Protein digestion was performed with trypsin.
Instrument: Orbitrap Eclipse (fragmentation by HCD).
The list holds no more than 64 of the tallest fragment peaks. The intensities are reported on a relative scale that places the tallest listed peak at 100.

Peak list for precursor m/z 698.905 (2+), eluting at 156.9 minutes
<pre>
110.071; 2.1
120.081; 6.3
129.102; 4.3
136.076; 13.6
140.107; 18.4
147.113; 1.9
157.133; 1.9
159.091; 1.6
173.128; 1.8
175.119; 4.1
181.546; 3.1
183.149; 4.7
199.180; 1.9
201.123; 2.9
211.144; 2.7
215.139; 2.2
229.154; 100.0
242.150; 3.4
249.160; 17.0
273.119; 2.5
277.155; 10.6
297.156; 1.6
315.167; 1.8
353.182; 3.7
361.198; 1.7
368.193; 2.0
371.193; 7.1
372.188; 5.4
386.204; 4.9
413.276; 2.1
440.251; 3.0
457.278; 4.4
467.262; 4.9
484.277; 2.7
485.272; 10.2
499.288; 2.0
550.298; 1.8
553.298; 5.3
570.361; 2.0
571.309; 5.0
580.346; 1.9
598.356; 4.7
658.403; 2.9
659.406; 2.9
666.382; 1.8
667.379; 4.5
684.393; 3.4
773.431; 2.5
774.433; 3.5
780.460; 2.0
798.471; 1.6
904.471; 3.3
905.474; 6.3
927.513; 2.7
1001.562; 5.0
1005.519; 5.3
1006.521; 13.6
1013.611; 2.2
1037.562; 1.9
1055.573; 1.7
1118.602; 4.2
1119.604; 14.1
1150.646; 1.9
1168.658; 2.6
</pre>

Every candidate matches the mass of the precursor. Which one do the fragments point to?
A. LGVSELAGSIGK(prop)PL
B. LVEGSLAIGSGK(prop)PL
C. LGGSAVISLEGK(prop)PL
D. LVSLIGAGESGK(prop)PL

Candidate C. Looking at matched b and y ions, we get 5 for A, 5 for B, 9 for C and 4 for D.

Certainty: 0.90
Fragment assignments: y2 = 229.154, y3 = 413.276, b4 = 315.167, b5 = 386.204, b6 = 485.272, b7 = 598.356, b9 = 798.471, b10 = 927.513, b12 = 1168.658, y2-H2O = 211.144, b4-H2O = 297.156, b5-H2O = 368.193, b6-H2O = 467.262, b7-H2O = 580.346, b8-H2O = 667.379, b9-H2O = 780.460, b12-H2O = 1150.646, a6 = 457.278, a7 = 570.361, int(GGSA) = 273.119, int(EGK(prop)-H2O) = 353.182, int(EGK(prop)) = 371.193, int(LEGK(prop)) = 484.277